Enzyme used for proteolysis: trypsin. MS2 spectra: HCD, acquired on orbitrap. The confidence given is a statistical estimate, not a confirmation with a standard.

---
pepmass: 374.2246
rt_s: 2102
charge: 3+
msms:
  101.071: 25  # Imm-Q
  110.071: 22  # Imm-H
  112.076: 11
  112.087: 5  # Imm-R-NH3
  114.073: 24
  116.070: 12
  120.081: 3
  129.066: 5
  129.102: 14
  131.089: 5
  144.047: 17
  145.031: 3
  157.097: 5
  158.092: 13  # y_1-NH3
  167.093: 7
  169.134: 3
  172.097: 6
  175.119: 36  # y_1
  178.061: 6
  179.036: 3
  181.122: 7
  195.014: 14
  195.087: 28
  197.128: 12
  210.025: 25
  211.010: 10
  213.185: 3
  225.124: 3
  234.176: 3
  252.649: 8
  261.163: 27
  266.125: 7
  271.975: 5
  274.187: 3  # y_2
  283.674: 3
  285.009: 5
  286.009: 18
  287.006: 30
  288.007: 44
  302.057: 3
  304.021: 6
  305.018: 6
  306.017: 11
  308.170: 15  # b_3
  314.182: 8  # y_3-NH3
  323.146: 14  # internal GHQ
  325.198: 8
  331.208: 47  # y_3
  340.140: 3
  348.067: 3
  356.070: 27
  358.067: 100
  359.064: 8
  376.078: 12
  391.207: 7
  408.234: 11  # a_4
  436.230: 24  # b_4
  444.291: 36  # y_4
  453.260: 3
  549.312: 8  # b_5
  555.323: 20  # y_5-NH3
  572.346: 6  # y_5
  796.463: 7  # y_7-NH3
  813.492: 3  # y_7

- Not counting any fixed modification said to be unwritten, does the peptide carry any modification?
  None.

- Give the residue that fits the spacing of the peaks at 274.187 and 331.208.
  For a gap of 57.021, the match is glycine (G), with residue mass 57.021.

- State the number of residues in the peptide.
  Residue count: 10.

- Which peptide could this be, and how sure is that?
  LGHQIQLGVR [99%]

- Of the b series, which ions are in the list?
  b3, b4 and b5.

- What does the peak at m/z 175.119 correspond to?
  That peak, m/z 175.119, is y_1: the last residue (R), charge 1+.